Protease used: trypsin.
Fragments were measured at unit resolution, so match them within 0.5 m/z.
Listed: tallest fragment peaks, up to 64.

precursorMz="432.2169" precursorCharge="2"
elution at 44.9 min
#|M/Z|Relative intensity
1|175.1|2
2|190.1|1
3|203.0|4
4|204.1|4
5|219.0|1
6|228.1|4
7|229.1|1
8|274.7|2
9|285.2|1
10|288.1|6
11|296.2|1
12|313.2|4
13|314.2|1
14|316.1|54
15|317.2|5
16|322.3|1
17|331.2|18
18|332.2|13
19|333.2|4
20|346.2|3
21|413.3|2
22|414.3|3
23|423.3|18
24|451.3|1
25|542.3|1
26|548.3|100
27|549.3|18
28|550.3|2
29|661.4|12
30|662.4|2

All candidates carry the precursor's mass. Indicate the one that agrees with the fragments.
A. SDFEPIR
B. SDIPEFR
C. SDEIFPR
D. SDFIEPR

Option: B; peptide: SDIPEFR. Matches among the b and y ions: 5 for A, 11 for B, 5 for C and 4 for D.

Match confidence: secure, 99%
Identified fragments: {"y4": 548.3, "b3": 316.1, "y5(2+)": 331.2, "parent-H2O(2+)": 423.3, "y4 13C": 549.3, "y5": 661.4, "a3": 288.1, "b2": 203.0, "y4(2+)": 274.7, "b4": 413.3, "y5 13C": 662.4, "y3": 451.3, "y2": 322.3}